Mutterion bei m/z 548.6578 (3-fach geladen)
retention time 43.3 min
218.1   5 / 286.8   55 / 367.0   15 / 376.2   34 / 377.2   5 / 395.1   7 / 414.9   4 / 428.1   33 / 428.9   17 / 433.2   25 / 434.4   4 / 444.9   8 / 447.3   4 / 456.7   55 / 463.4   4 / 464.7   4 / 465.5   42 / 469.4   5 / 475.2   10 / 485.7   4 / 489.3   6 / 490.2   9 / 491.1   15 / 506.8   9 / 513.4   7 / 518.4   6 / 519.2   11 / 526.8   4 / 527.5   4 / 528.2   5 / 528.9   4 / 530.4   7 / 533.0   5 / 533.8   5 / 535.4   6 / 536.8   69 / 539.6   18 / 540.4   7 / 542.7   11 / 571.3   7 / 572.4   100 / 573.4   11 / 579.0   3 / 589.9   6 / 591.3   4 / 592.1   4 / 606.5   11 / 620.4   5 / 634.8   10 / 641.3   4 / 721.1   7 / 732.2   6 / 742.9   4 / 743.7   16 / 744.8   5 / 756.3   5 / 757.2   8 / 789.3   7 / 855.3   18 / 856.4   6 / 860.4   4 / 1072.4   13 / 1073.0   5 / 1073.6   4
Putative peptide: [TMT6plex]-GLQIDVGC[Carbamidomethyl]PVK[TMT6plex], 99%
PTMs: a TMT 6/10/11-plex tag on the N-terminus, carbamidomethylation on C8 and a TMT 6/10/11-plex tag on K11 | Theoretical neutral mass: 1642.9482 Da | Mass error: +2.0 ppm | Protein: Ubiquitin carboxyl-terminal hydrolase CYLD (CYLD, Q9NQC7) | Residues: 122-132 | Protein's organism: Homo sapiens
Peak labels: 286.8: y3 2+ or b1, 367.0: y4 2+, 376.2: y1, 377.2: y1 isotope, 395.1: y5 2+, 428.1: b6 2+, 444.9: y6 2+, 456.7: b7 2+, 475.2: y2, 528.2: b3, 536.8: b8 2+, 542.7: precursor-H2O 3+, 572.4: y3, 573.4: y3 isotope, 634.8: b10 2+, 641.3: b4, 732.2: y4, 756.3: b5, 789.3: y5, 855.3: b6, 856.4: b6 isotope, 1072.4: b8

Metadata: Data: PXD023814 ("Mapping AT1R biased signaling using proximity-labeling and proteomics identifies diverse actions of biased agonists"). The analysed material came from Homo sapiens. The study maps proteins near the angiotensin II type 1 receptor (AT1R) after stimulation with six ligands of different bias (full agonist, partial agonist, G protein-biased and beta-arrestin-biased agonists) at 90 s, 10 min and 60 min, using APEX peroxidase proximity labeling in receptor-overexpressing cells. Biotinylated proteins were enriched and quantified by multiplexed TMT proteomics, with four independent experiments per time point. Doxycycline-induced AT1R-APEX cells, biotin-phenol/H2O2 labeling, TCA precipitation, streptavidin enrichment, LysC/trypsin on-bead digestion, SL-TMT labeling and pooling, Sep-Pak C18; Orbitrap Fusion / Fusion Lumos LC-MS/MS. Digestion of the proteins employed trypsin. Fragmented by CID. Fragment m/z values are accurate only to about 0.5.